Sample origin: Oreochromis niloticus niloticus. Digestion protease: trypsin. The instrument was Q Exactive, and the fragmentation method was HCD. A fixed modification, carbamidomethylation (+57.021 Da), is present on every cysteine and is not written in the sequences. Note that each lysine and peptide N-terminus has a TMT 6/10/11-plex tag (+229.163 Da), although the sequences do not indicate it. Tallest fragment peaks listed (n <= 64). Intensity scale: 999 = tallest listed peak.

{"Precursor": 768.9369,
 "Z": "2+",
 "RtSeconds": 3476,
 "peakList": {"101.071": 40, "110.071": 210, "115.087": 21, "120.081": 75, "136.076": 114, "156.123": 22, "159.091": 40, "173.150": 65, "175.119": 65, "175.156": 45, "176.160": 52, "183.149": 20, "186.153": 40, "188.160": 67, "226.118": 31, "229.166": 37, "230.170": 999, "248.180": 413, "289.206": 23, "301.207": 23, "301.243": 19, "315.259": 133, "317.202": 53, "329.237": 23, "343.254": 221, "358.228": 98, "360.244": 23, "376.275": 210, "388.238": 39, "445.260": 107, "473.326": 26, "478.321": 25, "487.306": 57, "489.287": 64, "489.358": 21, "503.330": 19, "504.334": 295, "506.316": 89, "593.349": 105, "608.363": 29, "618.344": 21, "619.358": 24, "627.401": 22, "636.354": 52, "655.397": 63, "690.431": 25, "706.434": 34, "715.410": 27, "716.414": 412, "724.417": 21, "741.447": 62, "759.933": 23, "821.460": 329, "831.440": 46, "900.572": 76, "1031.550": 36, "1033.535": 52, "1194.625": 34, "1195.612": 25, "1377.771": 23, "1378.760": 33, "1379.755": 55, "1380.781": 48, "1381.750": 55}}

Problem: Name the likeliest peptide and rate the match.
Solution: {"LYSLDPDQK": "almost certain"}

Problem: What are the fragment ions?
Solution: 230.170: cleaved tag, 716.414: y4, 821.460: b5, 504.334: y2, 343.254: b1, 376.275: y1, 315.259: a1, 136.076: imm(Y), 593.349: b3, 506.316: b2, 487.306: y2-17, 1033.535: b7, 831.440: y5, 101.071: imm(Q), 1031.550: y7, 706.434: b4, 1194.625: y8, 478.321: a2, 619.358: y3, 759.933: prec-18(2+)

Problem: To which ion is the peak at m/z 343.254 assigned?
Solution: You are looking at b1 at m/z 343.254, which corresponds to the first residue (L), charge 1+.

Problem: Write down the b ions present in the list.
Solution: b1, b2, b3, b4, b5 and b7.

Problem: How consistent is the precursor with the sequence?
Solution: Error in ppm: -0.6 (calculated m/z 768.9373).

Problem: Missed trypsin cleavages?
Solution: None present.